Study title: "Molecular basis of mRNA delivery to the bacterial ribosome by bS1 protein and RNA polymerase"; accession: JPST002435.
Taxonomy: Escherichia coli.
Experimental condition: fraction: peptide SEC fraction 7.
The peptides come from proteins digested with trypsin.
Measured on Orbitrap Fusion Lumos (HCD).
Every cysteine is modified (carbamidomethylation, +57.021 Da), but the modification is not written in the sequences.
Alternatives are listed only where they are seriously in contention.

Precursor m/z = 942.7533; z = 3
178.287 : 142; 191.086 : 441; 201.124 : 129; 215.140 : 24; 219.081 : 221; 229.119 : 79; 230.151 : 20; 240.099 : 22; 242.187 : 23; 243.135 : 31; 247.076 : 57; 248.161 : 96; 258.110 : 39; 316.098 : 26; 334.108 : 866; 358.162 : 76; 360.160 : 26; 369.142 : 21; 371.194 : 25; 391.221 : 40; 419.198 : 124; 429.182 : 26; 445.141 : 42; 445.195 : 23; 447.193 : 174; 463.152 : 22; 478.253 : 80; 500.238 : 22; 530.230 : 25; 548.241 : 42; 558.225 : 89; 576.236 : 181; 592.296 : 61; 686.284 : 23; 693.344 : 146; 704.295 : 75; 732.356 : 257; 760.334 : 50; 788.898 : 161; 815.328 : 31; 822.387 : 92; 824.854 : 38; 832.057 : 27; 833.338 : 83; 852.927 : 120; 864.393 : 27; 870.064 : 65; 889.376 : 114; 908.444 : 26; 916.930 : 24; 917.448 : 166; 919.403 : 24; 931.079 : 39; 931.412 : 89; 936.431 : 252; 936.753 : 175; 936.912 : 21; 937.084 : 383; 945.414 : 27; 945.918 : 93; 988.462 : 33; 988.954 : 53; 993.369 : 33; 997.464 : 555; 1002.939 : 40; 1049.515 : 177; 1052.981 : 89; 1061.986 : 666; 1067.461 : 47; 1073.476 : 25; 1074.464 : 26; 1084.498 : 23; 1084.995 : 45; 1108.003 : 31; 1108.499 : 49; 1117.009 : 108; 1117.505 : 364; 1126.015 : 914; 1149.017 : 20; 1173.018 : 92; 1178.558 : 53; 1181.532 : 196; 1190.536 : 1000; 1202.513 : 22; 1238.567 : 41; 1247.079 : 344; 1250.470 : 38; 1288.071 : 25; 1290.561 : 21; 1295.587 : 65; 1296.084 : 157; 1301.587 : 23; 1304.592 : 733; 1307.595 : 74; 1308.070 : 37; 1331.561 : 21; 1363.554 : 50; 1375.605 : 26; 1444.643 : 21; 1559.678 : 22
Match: SMDLEQECEQLREELNETNSE(+14.02)TK [90%]
PTMs: methylation on E21
Chemical formula: C112H184N32O49S2
Mass error: +1.7 ppm
Share of listed intensity explained: 92%
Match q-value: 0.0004
Protein match: DNA-directed RNA polymerase subunit beta' (rpoC, P0A8T8)
Protein's organism: Escherichia coli
Precursor neutral mass: 2825.238 Da
Fragment matches: a2 (191.086), int(DL-CO) (201.124), int(LE-CO) (215.140), b2 (219.081), int(DL) (229.119), y2-H2O (230.151), int(EQ-H2O) (240.099), int(LE) (243.135), int(MD) (247.076), y2 (248.161), int(EQ) (258.110), b3-H2O (316.098), b3 (334.108), int(DLE) (358.162), int(MDL) (360.160), int(LEQ) (371.194), y3 (391.221), a4 (419.198), b4-H2O (429.182), b4 (447.193), y4 (478.253), int(LEQE) (500.238), a5 (548.241), b5-H2O (558.225), b5 (576.236), y5 (592.296), b6-H2O (686.284), y6 (693.344), b6 (704.295), y12(2+) (732.356), b12(2+) (760.334), y13(2+) (788.898), b7-H2O (815.328), y7 (822.387), b13(2+) (824.854), b7 (833.338), y14(2+) (852.927), y21(3+) (870.064), b14(2+) (889.376), y15-H2O(2+) (908.444), y15(2+) (917.448), y8-NH3 (919.403), y8 (936.431), precursor-H2O(3+) (936.753), b15-H2O(2+) (936.912), precursor-NH3(3+) (937.084), b15(2+) (945.918), y16-H2O(2+) (988.462), y16-NH3(2+) (988.954), b8 (993.369), y16(2+) (997.464), b16(2+) (1002.939), y9 (1049.515), y17-H2O(2+) (1052.981), y17(2+) (1061.986), b17(2+) (1067.461), y18-H2O(2+) (1117.009), y18-NH3(2+) (1117.505), y18(2+) (1126.015), y10 (1178.558), y19-H2O(2+) (1181.532), y19(2+) (1190.536), y20-NH3(2+) (1238.567), y20(2+) (1247.079), b10 (1250.470), y21-H2O(2+) (1295.587), y21-NH3(2+) (1296.084), y21(2+) (1304.592), y11 (1307.595), b22-H2O(2+) (1331.561), b11 (1363.554)